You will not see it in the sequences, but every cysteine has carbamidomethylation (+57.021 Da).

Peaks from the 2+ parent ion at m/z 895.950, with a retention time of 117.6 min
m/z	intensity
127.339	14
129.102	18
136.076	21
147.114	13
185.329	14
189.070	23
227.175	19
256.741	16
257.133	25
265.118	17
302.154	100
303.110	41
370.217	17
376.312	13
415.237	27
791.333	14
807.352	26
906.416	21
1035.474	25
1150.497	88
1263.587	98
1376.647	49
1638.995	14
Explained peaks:
ion	m/z
b2	189.070
LL internal	227.175
b3	302.154
b4	415.237
y6	807.352
y7	906.416
y8	1035.474
y9	1150.497
y10	1263.587
y11	1376.647
Call: GMLLLIDEVQTGWCR (confidence 99%)
Mods: only the fixed ones; Matched intensity: 67%; Bond coverage: 8 of 14; Precursor neutral mass: 1789.885 Da; Order not shown by the fragments: G1-M2, Q10-R15

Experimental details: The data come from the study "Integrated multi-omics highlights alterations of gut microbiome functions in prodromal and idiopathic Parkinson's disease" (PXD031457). Enzyme used for proteolysis: trypsin. MS instrument: Q Exactive HF.